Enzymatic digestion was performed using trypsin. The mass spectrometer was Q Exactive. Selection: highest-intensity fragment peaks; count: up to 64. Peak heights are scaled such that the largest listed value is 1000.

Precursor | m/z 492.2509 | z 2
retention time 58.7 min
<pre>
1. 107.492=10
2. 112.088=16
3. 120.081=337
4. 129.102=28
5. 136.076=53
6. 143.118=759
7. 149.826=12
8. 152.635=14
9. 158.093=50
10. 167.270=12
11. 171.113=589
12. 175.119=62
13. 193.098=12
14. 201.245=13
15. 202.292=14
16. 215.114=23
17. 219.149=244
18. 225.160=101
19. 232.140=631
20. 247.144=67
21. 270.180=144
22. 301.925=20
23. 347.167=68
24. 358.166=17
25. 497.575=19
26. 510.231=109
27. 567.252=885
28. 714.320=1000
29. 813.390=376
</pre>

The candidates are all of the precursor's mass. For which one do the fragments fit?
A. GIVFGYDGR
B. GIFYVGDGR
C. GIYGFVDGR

Option A, GIVFGYDGR. The b and y ion matches total 9 for A, 5 for B and 5 for C.

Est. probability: 99%
Assigned peaks: 112.088 (R-NH3 immonium), 120.081 (F immonium), 136.076 (Y immonium), 143.118 (a2), 158.093 (y1-NH3), 171.113 (b2), 175.119 (y1), 215.114 (y2-NH3), 219.149 (VF-CO internal), 232.140 (y2), 247.144 (VF internal), 270.180 (b3), 347.167 (y3), 510.231 (y4), 567.252 (y5), 714.320 (y6), 813.390 (y7)